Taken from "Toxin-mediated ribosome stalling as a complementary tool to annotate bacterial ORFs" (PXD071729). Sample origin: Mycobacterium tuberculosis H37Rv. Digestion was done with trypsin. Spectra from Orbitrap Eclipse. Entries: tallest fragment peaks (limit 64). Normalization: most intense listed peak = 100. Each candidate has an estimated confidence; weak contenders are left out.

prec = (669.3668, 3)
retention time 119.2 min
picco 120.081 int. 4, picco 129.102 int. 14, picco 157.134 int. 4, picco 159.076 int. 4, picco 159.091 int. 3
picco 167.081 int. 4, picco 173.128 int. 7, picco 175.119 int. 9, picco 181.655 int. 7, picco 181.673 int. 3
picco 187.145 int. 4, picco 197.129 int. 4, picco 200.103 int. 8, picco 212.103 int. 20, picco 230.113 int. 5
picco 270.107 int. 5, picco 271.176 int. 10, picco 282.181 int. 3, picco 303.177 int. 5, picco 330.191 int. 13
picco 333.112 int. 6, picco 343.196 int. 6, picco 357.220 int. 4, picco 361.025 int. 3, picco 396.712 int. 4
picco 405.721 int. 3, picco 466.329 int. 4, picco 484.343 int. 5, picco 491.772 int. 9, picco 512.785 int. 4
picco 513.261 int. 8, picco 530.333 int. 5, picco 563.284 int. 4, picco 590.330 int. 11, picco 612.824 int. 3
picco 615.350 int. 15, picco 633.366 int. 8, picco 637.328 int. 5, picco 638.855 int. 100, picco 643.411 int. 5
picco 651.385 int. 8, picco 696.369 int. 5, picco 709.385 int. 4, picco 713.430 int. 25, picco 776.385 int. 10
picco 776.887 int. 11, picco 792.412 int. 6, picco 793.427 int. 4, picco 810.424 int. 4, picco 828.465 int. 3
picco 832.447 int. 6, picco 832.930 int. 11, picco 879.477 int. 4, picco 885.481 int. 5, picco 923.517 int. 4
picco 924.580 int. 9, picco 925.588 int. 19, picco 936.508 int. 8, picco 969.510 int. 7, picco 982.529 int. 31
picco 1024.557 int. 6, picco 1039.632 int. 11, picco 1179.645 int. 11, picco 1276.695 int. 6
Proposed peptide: RPVC[Carbamidomethyl]PVTLTPGDPALASVR
ID confidence: 99%
Calculated mass: 2005.0779 Da
Mass error: +0.3 ppm
Matched intensity: 29%
Bonds covered: 9 of 18
From protein: Uncharacterized protein Rv3785 (Rv3785, P9WKX1)
Protein positions: 7-25
Species: Mycobacterium tuberculosis
Neutral mass: 2005.079 Da
Stretches of unproven order: R1-C4, P5-V6, P13-V18
Identified fragments:
175.12: y1+
270.11: internal PGD
282.18: internal PAL
343.20: internal ALAS
357.22: y7++
396.71: b7-H2O++
405.72: b7++
491.77: y10++
512.79: b9++
513.26: b4+
590.33: y12-NH3++
709.39: b6+
713.43: y7+
792.41: b7-H2O+
810.42: b7+
828.47: y8+
885.48: y9+
923.52: b8+
982.53: y10+
1024.56: b9+
1179.65: y12-NH3+